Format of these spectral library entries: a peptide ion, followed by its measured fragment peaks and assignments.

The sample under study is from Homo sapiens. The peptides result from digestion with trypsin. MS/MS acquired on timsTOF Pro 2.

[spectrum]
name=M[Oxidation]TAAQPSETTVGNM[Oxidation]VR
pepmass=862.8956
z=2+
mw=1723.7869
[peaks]
249.102 / 0.062
296.122 / 0.029
320.125 / 0.063 (b3)
347.190 / 0.042
391.159 / 0.155 (b4)
408.237 / 0.031
455.233 / 0.059
491.225 / 0.038 (a5)
501.206 / 0.081 (b5-H2O)
519.224 / 0.186 (b5)
521.223 / 0.038
557.234 / 0.029
592.280 / 0.127 (y5)
595.283 / 0.049 (y11-NH3++)
631.754 / 0.028
659.372 / 0.030
667.818 / 0.033 (y12++)
682.270 / 0.029
691.358 / 0.081 (y6)
695.308 / 0.030
707.659 / 0.061
708.723 / 0.027
713.335 / 0.028
732.285 / 0.030
751.325 / 0.045
755.321 / 0.034
779.400 / 0.028
792.402 / 0.115 (y7)
795.373 / 0.027
797.029 / 0.027
845.379 / 0.109
849.858 / 0.033
853.415 / 0.037
855.900 / 0.060
859.340 / 0.029
893.443 / 0.133 (y8)
909.360 / 0.063
989.492 / 0.055
1032.460 / 0.037
1037.128 / 0.034
1059.504 / 0.029
1067.467 / 0.036
1069.422 / 0.031
1098.552 / 0.027
1109.523 / 0.091 (y10)
1115.513 / 0.065 (b11-H2O)
1133.516 / 0.060 (b11)
1142.570 / 0.096 (y11-CH4SO)
1189.521 / 0.038
1206.575 / 1.000 (y11)
1236.548 / 0.045
1252.630 / 0.059
1317.617 / 0.040 (y12-NH3)
1334.657 / 0.039 (y12)
1388.605 / 0.081
1476.696 / 0.080 (y14)
1490.591 / 0.067
1508.631 / 0.061
1591.733 / 0.031
1660.794 / 0.078
1661.797 / 0.094
1706.743 / 0.347
1722.764 / 0.525
1725.794 / 0.971
Match confidence: firm